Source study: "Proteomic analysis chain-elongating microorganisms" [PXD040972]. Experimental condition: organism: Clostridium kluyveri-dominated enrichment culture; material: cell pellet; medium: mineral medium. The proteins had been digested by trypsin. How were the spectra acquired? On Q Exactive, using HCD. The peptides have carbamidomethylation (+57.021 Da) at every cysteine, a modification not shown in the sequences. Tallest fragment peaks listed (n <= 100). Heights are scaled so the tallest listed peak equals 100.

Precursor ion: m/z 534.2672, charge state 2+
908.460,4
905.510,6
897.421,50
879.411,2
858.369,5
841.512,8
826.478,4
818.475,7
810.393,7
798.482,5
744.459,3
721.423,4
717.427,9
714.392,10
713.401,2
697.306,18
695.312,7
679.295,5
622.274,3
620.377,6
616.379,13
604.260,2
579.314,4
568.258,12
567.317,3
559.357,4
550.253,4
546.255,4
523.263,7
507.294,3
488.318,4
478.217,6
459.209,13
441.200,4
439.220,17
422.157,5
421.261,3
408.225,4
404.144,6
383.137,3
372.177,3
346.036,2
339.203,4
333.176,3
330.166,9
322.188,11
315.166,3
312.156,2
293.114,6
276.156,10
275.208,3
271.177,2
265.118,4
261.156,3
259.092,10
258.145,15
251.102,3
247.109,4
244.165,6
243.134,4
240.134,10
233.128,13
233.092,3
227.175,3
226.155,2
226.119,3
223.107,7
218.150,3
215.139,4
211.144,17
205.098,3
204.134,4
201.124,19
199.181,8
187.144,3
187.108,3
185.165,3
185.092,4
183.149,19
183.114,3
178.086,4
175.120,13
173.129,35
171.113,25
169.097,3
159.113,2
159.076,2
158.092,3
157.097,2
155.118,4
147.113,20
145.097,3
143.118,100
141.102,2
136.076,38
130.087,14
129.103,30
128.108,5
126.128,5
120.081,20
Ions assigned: 147.113 (y1) | 276.156 (y2) | 439.220 (y3) | 568.258 (y4) | 697.306 (y5) | 810.393 (y6) | 897.421 (y7) | 171.113 (b2) | 258.145 (b3) | 129.103 (y1-H2O) | 130.087 (y1-NH3) | 550.253 (y4-H2O) | 679.295 (y5-H2O) | 879.411 (y7-H2O) | 240.134 (b3-H2O) | 143.118 (a2) | 159.113 (internal VS-CO) | 169.097 (internal VS-H2O) | 173.129 (internal SL-CO) | 183.114 (internal SL-H2O) | 187.108 (internal VS) | 201.124 (internal SL) | 215.139 (internal LE-CO) | 243.134 (internal LE) | 259.092 (internal EE) | 265.118 (internal EY-CO) | 293.114 (internal EY) | 312.156 (internal SLE-H2O) | 330.166 (internal SLE) | 372.177 (internal LEE) | 404.144 (internal EEY-H2O) | 422.157 (internal EEY) | 459.209 (internal SLEE) | 136.076 (imm(Y))
Best candidate: AVSLEEYEK (0.99)
Mods: none
Calculated monoisotopic mass: 1066.5183 Da
Cleavages seen: 7 of 8
Observed mass: 1066.520 Da
Residues whose order the peaks leave open: A1-V2